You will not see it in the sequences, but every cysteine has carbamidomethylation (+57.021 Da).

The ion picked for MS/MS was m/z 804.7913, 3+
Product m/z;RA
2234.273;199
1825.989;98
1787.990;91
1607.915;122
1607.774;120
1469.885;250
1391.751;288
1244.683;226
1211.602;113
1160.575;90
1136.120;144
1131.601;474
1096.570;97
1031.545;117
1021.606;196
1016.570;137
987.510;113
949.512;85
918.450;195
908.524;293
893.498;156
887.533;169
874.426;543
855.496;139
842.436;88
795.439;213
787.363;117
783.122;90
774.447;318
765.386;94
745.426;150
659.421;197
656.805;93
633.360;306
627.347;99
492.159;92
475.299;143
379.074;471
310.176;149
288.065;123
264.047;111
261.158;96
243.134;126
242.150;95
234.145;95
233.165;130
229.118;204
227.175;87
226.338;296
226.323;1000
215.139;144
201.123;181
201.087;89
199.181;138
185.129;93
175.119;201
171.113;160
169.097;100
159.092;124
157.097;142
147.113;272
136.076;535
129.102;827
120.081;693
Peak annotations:
175.12	y1
475.30	y4
659.42	y6
774.45	y7
887.53	y8
1016.57	y9
1131.60	y10
1244.68	y11
1391.75	y12
185.13	b2
627.35	b6
795.44	b8
908.52	b9
1021.61	b10
120.08	Imm-F
Best hit: LAKENAPAIIFIDEIDAIATKR
Probability: 0.99
Mass error: +4.0 ppm
Backbone bonds with an ion: 13 of 21
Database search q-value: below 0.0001
Organism: Rattus norvegicus
Precursor neutral mass: 2411.352 Da
Stretches of unproven order: L1-A2, K3-A6, P7-A8, A17-I18, A19-K21

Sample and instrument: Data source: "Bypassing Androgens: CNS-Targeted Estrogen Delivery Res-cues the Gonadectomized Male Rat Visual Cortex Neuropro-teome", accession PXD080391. This sample is of Rattus norvegicus origin. The proteins were cleaved with trypsin. MS used: Orbitrap Exploris 480.